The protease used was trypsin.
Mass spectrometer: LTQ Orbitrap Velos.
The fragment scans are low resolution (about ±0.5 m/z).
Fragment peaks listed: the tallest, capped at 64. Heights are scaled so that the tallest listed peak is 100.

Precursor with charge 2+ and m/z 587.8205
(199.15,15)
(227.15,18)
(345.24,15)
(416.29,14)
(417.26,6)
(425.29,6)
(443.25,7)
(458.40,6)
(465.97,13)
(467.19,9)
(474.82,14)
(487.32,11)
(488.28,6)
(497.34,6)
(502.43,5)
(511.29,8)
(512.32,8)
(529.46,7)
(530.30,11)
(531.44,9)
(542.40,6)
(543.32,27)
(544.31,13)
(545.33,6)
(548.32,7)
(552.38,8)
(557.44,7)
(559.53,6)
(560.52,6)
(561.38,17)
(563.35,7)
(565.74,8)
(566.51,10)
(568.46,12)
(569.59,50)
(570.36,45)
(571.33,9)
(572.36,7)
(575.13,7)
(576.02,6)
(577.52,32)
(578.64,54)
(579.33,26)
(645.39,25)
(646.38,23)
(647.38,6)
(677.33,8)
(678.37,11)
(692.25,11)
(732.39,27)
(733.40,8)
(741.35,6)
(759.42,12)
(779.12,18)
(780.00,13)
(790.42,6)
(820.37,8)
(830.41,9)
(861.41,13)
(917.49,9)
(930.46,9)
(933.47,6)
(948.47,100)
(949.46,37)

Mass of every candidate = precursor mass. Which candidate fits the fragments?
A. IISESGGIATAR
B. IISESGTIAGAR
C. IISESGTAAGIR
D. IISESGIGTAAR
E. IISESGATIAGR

Choice C (IISESGTAAGIR).

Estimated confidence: very strong, 99%
Assignments: 199.15 a2, 227.15 b2, 345.24 y3, 416.29 y4, 425.29 b4-H2O, 443.25 b4, 474.82 y10 2+, 487.32 y5, 502.43 a5, 512.32 b5-H2O, 530.30 b5, 578.64 prec-H2O 2+, 645.39 y7, 732.39 y8, 733.40 y8 M+1, 741.35 b8-H2O, 759.42 b8, 830.41 b9, 861.41 y9, 930.46 y10-H2O, 948.47 y10, 949.46 y10 M+1